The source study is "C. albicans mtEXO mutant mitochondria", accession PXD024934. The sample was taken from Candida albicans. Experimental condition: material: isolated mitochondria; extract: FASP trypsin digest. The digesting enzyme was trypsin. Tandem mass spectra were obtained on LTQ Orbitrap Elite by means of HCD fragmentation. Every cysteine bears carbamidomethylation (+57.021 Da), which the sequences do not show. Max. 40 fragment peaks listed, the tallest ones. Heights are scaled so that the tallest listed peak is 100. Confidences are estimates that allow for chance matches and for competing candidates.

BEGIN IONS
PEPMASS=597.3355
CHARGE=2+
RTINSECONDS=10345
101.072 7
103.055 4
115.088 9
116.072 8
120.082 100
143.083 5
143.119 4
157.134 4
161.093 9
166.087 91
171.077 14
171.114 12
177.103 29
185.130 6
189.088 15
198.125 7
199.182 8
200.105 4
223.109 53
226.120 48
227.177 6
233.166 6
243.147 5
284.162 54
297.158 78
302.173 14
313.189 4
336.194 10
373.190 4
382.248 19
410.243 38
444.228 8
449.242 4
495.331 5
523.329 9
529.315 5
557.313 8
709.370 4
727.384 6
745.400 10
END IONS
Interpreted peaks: 120.082 = imm. F, 166.087 = y1, 297.158 = internal-PQA, 284.162 = b3-H2O, 223.109 = y2, 226.120 = internal-PQ, 410.243 = internal-PQAI, 189.088 = b2, 171.077 = b2-H2O, 302.173 = b3, 171.114 = internal-LG, 745.400 = b7, 336.194 = y3, 523.329 = internal-PQAIL, 161.093 = a2, 199.182 = internal-IL-CO, 444.228 = internal-FPQA, 101.072 = imm. Q, 198.125 = internal-PQ-CO, 227.177 = internal-IL, 727.384 = b7-H2O, 185.130 = internal-AI, 157.134 = internal-AI-CO, 313.189 = internal-QAI, 449.242 = b4, 143.119 = internal-LG-CO, 373.190 = internal-FPQ, 200.105 = internal-QA
Top hit: STLFPQAILGF, 0.99
Elemental formula: C58H88N12O15; Mass error: +6.1 ppm; Intensity explained: 85%; Cleavages seen: 7 of 10; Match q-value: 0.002; Taxon: Candida albicans; Measured neutral mass: 1192.656 Da; Stretches of unproven order: S1-T2, P5-A7